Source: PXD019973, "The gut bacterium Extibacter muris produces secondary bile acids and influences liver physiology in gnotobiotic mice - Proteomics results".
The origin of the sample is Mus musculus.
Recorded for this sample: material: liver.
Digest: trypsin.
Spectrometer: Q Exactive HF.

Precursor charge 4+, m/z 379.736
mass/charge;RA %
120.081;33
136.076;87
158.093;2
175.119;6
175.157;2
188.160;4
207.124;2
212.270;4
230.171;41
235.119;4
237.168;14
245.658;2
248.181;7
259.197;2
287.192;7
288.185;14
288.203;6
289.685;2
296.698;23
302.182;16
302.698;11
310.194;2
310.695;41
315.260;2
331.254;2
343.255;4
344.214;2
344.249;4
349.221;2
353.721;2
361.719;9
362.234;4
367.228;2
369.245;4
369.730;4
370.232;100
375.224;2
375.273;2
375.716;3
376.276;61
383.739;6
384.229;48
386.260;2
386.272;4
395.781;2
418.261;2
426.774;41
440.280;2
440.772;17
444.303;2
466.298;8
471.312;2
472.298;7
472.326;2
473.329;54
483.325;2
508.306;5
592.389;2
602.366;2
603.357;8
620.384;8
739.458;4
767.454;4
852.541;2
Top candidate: [TMT6plex]-RPHFLYPK[TMT6plex]
Estimated probability: 0.99
Monoisotopic mass: 1514.9127 Da; Matched intensity: 59%; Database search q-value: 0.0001; From protein: Clusterin (Clu, Q06890); Residues: 214-221; Taxon: Mus musculus; Measured neutral mass: 1514.915 Da; Residues the ladder does not order: none
Identified fragments: 376.276: y1 +K[TMT6plex]; 473.329: y2 +P; 237.168: y2²⁺; 386.272: b1 +[TMT6plex]-R; 483.325: b2 +P; 620.384: b3 +H; 310.695: b3²⁺; 767.454: b4 +F; 384.229: b4²⁺; 440.772: b5²⁺ +L; 466.298: b2-NH3; 603.357: b3-NH3; 302.182: b3-NH3²⁺; 375.224: b4-H2O²⁺; 375.716: b4-NH3²⁺; 592.389: a3; 739.458: a4; 207.124: internal-PH-CO; 235.119: internal-PH; 120.081: immonium F; 136.076: immonium Y; 230.171: cleaved tag